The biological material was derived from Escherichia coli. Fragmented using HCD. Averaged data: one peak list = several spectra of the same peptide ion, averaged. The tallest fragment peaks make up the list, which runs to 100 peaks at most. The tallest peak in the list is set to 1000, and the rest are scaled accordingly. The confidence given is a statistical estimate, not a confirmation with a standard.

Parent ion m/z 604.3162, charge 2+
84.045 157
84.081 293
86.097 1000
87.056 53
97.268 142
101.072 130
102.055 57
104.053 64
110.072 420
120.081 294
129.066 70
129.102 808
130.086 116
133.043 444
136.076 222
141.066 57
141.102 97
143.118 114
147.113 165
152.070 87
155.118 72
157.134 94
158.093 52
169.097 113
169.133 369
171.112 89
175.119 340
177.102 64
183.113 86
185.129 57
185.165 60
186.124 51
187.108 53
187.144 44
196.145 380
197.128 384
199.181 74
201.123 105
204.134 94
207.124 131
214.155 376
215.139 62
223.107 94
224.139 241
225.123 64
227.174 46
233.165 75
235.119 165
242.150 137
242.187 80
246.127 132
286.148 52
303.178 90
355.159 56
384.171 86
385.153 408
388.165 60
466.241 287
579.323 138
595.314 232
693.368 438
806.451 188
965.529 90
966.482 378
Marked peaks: 175.119: y1 +R | 303.178: y2 +Q | 466.241: y3 +Y | 579.323: y4 +I | 693.368: y5 +N | 806.451: y6 +I | 966.482: y7 +C(+57.02) | 242.150: b2 +QL | 158.093: y1-NH3 | 286.148: y2-NH3 | 224.139: b2-H2O | 225.123: b2-NH3 | 384.171: b3-H2O | 385.153: b3-NH3 | 101.072: a1 | 214.155: a2 | 595.314: precursor-H2O++ | 388.165: int(C(+57.02)IN) | 84.045: imm. Q-NH3 | 86.097: imm. L/I | 87.056: imm. N | 133.043: imm. C(cam) | 136.076: imm. Y
Top candidate: QLC(+57.02)INIYQR
Chance of being right: 99%
PTMs: carbamidomethylation on C3 | Calculated monoisotopic mass: 1206.6179 Da | Intensity explained: 49% | Source protein: Transcriptional repressor PaaX (paaX, P76086) | Order taken from the database: Q1-L2